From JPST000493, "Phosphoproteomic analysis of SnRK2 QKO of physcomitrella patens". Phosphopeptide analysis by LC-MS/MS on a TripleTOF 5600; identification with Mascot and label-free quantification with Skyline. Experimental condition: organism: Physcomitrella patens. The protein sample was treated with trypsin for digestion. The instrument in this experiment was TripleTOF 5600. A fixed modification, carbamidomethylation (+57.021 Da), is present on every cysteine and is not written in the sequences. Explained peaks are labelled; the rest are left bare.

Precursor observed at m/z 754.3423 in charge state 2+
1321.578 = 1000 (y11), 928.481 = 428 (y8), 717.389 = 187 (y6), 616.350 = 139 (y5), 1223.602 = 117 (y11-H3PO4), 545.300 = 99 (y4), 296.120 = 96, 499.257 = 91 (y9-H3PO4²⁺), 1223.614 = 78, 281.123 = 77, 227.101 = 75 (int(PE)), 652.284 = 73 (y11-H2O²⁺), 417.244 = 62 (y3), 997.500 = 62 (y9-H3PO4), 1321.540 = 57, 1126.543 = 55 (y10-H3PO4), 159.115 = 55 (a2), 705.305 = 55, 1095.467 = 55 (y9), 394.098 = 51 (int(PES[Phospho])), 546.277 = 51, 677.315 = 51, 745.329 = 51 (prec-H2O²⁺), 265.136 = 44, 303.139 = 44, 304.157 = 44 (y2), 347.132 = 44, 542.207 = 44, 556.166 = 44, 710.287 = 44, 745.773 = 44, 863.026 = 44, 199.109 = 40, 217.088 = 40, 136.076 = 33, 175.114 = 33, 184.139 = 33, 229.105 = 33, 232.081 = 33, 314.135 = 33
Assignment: SVPES[Phospho]PNTAQIER (confident)
PTMs: phosphorylation on S5; Formula: C59H99N18O26P; Mass error: -1.0 ppm; Explained intensity: 71%; Order taken from the database: S1-V2, P3-E4, P6-N7, E12-R13